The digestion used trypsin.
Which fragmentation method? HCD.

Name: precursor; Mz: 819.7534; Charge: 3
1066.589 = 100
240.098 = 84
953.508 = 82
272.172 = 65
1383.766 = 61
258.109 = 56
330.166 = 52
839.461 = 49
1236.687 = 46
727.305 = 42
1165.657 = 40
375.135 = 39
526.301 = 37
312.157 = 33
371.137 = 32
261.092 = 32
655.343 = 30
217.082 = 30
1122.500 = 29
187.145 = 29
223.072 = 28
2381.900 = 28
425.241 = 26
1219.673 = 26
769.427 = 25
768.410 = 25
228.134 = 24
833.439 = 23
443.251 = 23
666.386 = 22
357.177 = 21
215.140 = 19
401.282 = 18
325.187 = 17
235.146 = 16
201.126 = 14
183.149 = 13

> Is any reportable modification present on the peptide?
No.

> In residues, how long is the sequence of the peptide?
Peptide length = 21 residues.

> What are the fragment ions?
y4 526.30
y5 655.34
y7 839.46
y8 953.51
y9 1066.59
y10 1165.66
y11 1236.69
y12 1383.77
b2 258.11
y11-NH3 1219.67
b2-H2O 240.10
b3-H2O 371.14
b6-H2O 727.31
SE internal 217.08
NL internal 228.13
ME internal 261.09
LSE-H2O internal 312.16
LSE internal 330.17
ENL internal 357.18
MEN internal 375.14
LSEL internal 443.25

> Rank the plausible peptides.
  EQMENLSELFAVLNALEHLEK | 99%

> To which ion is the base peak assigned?
m/z 1066.589 is identified as y9, representing the last 9 residues (LNALEHLEK), charge 1+.

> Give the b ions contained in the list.
b2.

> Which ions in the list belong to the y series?
y4, y5, y7, y8, y9, y10, y11 and y12.

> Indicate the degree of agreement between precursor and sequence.
The m/z should be 819.7492 in theory, so the error is +5.1 ppm.